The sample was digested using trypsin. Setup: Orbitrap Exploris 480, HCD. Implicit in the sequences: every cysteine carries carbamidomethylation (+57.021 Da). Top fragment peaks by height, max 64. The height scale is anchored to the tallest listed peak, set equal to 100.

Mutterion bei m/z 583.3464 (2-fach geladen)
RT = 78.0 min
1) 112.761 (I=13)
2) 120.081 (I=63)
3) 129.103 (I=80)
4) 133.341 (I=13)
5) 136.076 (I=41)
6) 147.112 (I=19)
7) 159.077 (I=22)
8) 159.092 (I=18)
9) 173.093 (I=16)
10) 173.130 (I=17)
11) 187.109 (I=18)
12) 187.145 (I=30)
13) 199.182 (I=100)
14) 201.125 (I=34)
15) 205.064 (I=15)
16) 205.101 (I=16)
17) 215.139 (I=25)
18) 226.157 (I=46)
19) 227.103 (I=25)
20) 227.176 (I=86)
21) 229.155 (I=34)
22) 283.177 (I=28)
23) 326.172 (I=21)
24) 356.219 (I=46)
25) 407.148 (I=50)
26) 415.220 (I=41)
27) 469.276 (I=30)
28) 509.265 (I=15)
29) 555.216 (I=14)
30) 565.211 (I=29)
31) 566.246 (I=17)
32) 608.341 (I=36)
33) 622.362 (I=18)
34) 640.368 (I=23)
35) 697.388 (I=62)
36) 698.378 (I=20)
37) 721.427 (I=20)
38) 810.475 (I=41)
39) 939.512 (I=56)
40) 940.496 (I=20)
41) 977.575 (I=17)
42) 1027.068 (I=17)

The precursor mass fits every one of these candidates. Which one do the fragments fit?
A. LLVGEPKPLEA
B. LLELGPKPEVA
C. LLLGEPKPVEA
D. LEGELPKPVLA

Candidate B: LLELGPKPEVA. The number of matched b and y ions is 2 for A, 8 for B, 4 for C and 0 for D.

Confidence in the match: 99%
Labelled peaks:
a2: 199.182
b2: 227.176
int GPK: 283.177
int PEV: 326.172
b3: 356.219
y4: 415.220
y6-H2O: 622.362
y6: 640.368
y7: 697.388
y8: 810.475
y9: 939.512
b9: 977.575